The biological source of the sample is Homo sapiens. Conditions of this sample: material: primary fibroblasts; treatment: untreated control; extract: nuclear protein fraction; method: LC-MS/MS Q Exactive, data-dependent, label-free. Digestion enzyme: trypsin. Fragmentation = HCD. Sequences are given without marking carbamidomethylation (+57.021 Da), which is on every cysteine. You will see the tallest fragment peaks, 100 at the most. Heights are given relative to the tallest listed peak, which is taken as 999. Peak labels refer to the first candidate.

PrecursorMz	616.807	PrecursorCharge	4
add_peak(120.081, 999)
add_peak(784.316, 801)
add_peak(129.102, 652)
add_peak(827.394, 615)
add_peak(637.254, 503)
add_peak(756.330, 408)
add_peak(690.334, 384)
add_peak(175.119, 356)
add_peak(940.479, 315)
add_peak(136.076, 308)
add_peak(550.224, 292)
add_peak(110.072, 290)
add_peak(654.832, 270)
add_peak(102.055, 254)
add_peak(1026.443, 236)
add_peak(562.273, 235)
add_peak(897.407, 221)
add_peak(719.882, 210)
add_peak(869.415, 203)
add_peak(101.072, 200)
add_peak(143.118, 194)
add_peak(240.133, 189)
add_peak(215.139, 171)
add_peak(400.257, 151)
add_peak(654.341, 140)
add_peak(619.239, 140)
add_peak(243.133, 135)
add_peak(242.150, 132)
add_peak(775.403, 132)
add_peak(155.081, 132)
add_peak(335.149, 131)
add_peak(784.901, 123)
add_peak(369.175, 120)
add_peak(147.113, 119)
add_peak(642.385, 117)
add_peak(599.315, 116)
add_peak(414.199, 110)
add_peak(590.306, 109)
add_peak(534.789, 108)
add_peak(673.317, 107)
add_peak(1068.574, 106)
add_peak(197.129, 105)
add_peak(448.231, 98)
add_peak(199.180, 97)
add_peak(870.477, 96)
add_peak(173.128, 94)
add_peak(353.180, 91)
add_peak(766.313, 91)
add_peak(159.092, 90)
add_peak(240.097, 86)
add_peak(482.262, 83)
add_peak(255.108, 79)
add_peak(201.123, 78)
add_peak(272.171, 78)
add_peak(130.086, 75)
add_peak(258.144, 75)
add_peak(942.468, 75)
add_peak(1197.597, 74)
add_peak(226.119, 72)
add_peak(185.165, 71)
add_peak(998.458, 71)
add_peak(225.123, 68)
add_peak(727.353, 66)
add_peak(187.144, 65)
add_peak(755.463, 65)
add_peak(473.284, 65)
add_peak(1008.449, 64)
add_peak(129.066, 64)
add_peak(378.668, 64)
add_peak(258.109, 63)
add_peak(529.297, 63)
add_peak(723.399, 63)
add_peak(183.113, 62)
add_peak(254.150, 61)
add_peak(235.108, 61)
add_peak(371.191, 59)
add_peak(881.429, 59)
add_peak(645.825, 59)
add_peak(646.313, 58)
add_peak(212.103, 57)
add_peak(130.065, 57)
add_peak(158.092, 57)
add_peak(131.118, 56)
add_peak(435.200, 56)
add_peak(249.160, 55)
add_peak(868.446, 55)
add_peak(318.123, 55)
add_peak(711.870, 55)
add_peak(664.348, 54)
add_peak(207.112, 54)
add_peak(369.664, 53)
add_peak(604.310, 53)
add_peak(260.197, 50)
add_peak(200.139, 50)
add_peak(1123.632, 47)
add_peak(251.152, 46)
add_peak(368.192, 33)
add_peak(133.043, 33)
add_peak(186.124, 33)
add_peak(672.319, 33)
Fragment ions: 175.119 (y(1)), 335.149 (y(2)), 448.231 (y(3)), 562.273 (y(4)), 690.334 (y(5)), 827.394 (y(6)), 414.199 (y(6) 2+), 940.479 (y(7)), 1068.574 (y(8)), 534.789 (y(8) 2+), 1197.597 (y(9)), 599.315 (y(9) 2+), 719.882 (y(11) 2+), 435.200 (b(3)), 550.224 (b(4)), 637.254 (b(5)), 784.316 (b(6)), 897.407 (b(7)), 1026.443 (b(8)), 158.092 (y(1)-NH3), 318.123 (y(2)-NH3), 673.317 (y(5)-NH3), 590.306 (y(9)-H2O 2+), 654.341 (y(10)-H2O 2+), 654.832 (y(10)-NH3 2+), 775.403 (y(12)-H2O 2+), 255.108 (b(2)-NH3), 619.239 (b(5)-H2O), 766.313 (b(6)-H2O), 1008.449 (b(8)-H2O), 756.330 (a(6)), 869.415 (a(7)), 998.458 (a(8)), 207.112 (int(SF-CO)), 215.139 (int(IE-CO)), 225.123 (int(IE-H2O)), 235.108 (int(SF)), 240.097 (int(QE-H2O)), 240.133 (int(EK-H2O)), 242.150 (int(LQ)), 243.133 (int(IE)), 251.152 (int(LH)), 258.109 (int(QE)), 258.144 (int(EK)), 353.180 (int(ELQ-H2O)), 371.191 (int(ELQ)), 101.072 (imm. Q), 102.055 (imm. E), 110.072 (imm. H), 120.081 (imm. F), 133.043 (imm. C(cam)), 136.076 (imm. Y)
Sequences that fit: {"DRYDSFIELQEKLHQNICR": "99%"}
Share of listed intensity explained: 71%
Bond coverage: 15 of 18
From protein: Phenylalanine--tRNA ligase beta subunit (FARSB, Q9NSD9)
Species: Homo sapiens
Precursor neutral mass: 2463.199 Da